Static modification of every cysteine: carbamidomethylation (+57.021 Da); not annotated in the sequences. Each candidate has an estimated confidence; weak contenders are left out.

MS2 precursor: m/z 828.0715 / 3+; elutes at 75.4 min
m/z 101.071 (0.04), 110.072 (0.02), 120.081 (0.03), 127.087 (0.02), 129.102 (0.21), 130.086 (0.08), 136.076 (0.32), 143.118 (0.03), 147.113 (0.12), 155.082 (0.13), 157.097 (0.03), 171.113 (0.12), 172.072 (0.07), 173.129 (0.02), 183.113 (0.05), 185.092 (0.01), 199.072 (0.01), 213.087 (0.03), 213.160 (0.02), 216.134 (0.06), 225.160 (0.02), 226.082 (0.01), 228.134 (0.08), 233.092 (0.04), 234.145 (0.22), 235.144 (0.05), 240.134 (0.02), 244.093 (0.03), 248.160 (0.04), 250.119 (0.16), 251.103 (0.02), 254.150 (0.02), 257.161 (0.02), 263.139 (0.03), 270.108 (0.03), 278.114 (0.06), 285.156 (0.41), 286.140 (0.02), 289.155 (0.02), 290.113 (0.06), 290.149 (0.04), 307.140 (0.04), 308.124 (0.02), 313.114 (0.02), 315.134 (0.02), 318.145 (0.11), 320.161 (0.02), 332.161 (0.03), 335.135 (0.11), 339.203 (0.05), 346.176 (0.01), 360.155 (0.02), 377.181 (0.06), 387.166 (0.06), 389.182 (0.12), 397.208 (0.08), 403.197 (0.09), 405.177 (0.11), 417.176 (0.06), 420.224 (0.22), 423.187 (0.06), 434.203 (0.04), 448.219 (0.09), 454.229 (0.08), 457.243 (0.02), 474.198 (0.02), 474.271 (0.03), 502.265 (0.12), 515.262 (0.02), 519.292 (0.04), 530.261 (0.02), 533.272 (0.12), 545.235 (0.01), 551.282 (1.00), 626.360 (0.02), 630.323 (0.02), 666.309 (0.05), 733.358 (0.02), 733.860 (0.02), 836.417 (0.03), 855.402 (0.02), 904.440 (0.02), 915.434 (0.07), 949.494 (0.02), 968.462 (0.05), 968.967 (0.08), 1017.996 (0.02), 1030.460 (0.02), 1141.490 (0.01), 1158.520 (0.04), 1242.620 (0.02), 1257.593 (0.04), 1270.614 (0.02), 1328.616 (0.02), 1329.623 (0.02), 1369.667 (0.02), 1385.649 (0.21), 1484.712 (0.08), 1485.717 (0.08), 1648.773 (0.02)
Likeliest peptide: LGNYVGAVQDCERAIGIDPGYSK
Reliability: confident
Elemental formula: C107H168N30O36S; Calculated mass: 2481.1958 Da; Backbone bonds with an ion: 14 of 22; Source protein: Small glutamine-rich tetratricopeptide repeat-containing protein alpha (Sgta, Q8BJU0); Organism: Mus musculus; Precursor neutral mass: 2481.193 Da; Residues whose order the peaks leave open: L1-G2, G6-A7, V8-D10, C11-A14, G16-I17
Labelled peaks: {"101.071": "imm Q", "127.087": "PG-CO internal", "129.102": "y1-H2O+", "130.086": "y1-NH3+", "136.076": "imm Y", "143.118": "a2+", "147.113": "y1+", "155.082": "PG internal", "157.097": "VG internal", "171.113": "b2+", "172.072": "GN internal", "185.092": "DP-CO internal", "213.087": "DP internal", "216.134": "y2-H2O+", "228.134": "VQ internal", "233.092": "YS-H2O internal", "234.145": "y2+", "235.144": "YV-CO internal", "244.093": "QD internal", "250.119": "NY-CO internal", "251.103": "YS internal", "257.161": "a3+", "263.139": "YV internal", "270.108": "DPG internal", "278.114": "NY internal", "285.156": "b3+", "286.140": "GID internal", "290.113": "GYS-H2O internal", "308.124": "GYS internal", "318.145": "PGY internal", "320.161": "YVG internal", "335.135": "GNY internal", "377.181": "NYV internal", "397.208": "y3+", "405.177": "PGYS internal", "420.224": "a4+", "434.203": "GNYV internal", "448.219": "b4+", "454.229": "y4+", "530.261": "b5-NH3+", "533.272": "y5-H2O+", "551.282": "y5+", "666.309": "y6+", "733.358": "y13++", "733.860": "y13++ isotope", "836.417": "y8+", "904.440": "y16++", "949.494": "y9+", "968.462": "y18++", "968.967": "y18++ isotope", "1017.996": "y19++"}

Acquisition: Sample from Mus musculus. The sample: fraction: SAX fraction pH 3. Peptides were generated by digestion with trypsin. Fragmentation type: HCD.